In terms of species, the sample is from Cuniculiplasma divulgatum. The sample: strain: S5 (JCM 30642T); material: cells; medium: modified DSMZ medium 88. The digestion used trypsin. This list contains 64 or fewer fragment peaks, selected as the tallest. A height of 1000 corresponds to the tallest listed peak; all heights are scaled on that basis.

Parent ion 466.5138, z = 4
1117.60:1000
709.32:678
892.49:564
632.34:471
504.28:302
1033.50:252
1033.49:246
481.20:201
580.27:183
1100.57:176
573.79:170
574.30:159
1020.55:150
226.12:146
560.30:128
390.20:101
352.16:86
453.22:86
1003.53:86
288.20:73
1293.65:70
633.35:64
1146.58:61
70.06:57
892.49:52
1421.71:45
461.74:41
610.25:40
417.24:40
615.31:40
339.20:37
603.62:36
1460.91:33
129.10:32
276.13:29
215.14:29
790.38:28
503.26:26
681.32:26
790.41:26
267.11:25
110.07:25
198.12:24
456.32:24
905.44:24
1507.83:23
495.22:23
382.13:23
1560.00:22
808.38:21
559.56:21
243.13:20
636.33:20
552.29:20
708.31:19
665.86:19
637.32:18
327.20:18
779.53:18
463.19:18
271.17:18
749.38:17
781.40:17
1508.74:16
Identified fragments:
a2	215.14
y3(2+)	226.12
b2	243.13
y10(2+)	633.35
y6	790.41
y12	1507.83
Top hit: EIIELPLKHPELFER - 90%
Molecular formula: C87H139N21O24
Theoretical neutral mass: 1862.0302 Da
Mass error: -2.2 ppm
Matched intensity: 5%
Bond coverage: 5 of 14
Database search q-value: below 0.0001
Protein's organism: Cuniculiplasma divulgatum
Precursor neutral mass: 1862.026 Da